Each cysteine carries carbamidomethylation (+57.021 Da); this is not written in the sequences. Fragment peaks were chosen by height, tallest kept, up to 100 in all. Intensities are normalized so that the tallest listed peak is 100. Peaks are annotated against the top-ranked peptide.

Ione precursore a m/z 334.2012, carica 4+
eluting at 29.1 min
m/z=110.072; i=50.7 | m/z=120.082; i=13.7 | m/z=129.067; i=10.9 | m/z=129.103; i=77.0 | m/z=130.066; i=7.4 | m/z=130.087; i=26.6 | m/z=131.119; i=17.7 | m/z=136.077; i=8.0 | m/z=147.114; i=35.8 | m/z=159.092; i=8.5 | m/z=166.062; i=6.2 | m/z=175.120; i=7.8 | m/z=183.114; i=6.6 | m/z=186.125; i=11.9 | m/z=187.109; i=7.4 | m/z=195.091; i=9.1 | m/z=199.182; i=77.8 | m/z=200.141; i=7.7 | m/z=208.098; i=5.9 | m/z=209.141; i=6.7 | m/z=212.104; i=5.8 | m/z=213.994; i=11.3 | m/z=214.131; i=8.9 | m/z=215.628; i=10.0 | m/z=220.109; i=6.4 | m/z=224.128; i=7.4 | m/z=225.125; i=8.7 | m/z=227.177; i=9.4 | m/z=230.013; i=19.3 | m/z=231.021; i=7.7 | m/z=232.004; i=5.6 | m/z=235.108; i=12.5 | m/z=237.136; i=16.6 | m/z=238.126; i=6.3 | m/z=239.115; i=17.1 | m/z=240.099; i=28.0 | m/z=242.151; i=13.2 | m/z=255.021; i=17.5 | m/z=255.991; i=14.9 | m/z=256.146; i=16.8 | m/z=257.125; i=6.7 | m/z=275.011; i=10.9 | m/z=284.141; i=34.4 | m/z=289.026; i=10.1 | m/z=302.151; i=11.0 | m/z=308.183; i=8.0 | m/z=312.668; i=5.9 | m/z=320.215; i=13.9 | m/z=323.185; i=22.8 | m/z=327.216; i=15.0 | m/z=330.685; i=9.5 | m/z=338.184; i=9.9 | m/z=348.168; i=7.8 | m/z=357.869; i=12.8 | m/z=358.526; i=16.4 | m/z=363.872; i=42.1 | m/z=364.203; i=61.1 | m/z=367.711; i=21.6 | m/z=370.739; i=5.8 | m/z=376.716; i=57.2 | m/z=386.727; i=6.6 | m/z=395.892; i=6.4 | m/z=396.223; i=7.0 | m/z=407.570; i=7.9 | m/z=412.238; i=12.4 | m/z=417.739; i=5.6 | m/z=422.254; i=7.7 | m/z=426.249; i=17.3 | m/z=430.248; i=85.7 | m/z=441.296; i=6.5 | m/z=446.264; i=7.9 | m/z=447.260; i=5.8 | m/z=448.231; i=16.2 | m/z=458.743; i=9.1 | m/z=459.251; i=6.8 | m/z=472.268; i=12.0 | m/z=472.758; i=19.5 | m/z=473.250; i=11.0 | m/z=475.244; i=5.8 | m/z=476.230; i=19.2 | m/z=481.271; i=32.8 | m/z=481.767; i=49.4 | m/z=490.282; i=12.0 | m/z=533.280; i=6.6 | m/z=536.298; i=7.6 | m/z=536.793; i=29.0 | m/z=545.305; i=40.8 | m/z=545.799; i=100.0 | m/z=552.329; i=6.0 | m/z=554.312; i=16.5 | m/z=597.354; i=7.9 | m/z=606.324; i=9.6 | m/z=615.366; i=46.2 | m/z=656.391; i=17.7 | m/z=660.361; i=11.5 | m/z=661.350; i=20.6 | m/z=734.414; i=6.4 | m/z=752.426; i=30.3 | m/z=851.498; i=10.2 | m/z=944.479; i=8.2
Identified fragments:
imm(H)	110.072
y1-H2O	129.103
y1-NH3	130.087
y1	147.114
imm(W)	159.092
a2	199.182
y3(2+)	215.628
b2	227.177
y5(2+)	308.183
internal HGK	323.185
y6(2+)	376.716
y10(3+)	407.570
y3-H2O	412.238
y7-NH3(2+)	417.739
internal VHGK	422.254
y7(2+)	426.249
y3	430.248
y8-NH3(2+)	481.767
y8(2+)	490.282
y9-NH3(2+)	545.799
y9(2+)	554.312
y5	615.366
y6	752.426
y7	851.498
Possible peptides:
1. LLQQVHGKPWK [0.99]
Mods: none; Calculated mass: 1332.7666 Da; Precursor error: +6.8 ppm; Bond coverage: 8 of 10; Observed mass: 1332.776 Da; Order taken from the database: G7-K8, P9-W10

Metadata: Source organism: Homo sapiens. Fragmentation: HCD.